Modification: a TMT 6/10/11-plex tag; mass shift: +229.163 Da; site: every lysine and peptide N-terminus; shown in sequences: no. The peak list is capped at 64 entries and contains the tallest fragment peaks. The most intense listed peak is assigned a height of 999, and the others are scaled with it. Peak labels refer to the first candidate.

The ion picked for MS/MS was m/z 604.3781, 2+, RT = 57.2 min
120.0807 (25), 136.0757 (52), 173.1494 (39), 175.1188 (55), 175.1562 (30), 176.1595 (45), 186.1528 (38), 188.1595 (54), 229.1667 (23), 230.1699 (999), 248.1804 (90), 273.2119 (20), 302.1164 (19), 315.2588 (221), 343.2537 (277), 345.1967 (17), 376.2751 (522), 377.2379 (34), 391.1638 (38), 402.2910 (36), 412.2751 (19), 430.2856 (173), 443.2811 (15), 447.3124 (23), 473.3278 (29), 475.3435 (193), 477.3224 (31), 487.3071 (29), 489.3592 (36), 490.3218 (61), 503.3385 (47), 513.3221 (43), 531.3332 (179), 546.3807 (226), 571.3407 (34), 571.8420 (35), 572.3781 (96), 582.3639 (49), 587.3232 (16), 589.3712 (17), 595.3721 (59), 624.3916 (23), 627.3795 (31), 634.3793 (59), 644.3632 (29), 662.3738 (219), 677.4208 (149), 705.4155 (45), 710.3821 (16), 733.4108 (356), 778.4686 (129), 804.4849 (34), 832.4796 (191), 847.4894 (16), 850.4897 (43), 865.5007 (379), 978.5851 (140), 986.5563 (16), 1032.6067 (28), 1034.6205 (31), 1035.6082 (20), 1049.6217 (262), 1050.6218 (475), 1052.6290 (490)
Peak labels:
ion	m/z
whole tag	230.1699
a1	315.2588
b1	343.2537
y1	376.2751
internal STMA	391.1638
a2	402.2910
b2-H2O	412.2751
b2	430.2856
y2	475.3435
a3	503.3385
b3-H2O	513.3221
b3	531.3332
y3	546.3807
prec-H2O²⁺	595.3721
a4	634.3793
b4-H2O	644.3632
b4	662.3738
y4	677.4208
a5	705.4155
b5	733.4108
y5	778.4686
a6	804.4849
b6	832.4796
y6-H2O	847.4894
y6	865.5007
Peptide call: LSTMAVK
Confidence in the match: 99%
Chemical formula: C48[13C]8H100N10[15N]2O14S
Backbone bonds with an ion: 6 of 6
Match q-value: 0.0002
Species: Drosophila melanogaster

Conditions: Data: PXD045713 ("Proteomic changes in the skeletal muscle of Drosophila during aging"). Organism(s): Drosophila melanogaster. Sample conditions: run type: fraction series; strain: w1118; material: thorax (skeletal muscle), male; mixed conditions: age 1 week and 8 weeks; fraction: 9. For digestion, trypsin was used. Data were collected with HCD fragmentation on Orbitrap Fusion.